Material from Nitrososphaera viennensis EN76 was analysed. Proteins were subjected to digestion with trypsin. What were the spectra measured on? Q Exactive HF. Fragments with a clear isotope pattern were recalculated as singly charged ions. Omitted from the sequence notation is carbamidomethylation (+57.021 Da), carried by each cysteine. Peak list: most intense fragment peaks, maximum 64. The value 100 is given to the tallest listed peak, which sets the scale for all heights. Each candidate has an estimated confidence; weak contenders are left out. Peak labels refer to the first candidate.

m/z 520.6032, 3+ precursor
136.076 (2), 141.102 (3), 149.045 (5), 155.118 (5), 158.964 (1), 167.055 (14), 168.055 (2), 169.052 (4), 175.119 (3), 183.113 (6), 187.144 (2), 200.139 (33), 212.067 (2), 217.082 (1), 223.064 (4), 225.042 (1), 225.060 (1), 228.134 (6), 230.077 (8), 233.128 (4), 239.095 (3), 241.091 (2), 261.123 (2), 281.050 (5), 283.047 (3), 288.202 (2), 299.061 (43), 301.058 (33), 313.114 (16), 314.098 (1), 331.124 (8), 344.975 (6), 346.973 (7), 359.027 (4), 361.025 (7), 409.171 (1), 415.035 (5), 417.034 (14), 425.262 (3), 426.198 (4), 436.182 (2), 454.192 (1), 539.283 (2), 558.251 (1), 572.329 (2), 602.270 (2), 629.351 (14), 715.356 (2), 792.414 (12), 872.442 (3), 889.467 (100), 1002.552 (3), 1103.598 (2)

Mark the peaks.
175.119 y(1) +R; 288.202 y(2) +I; 425.262 y(3) +H; 572.329 y(4) +F; 629.351 y(5) +G; 792.414 y(6) +Y; 889.467 y(7) +P; 1002.552 y(8) +I; 1103.598 y(9) +T; 228.134 b(2) +NI; 558.251 b(5) +NDT; 872.442 y(7)-NH3; 200.139 a(2); 217.082 DT internal; 230.077 ND internal; 233.128 PY-CO internal; 261.123 PY internal; 313.114 NDT-H2O internal; 331.124 NDT internal; 602.270 PYGFH internal; 715.356 PYGFHI internal; 136.076 immonium Y

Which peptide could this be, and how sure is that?
NINDTIPYGFHIR
P(correct): 99%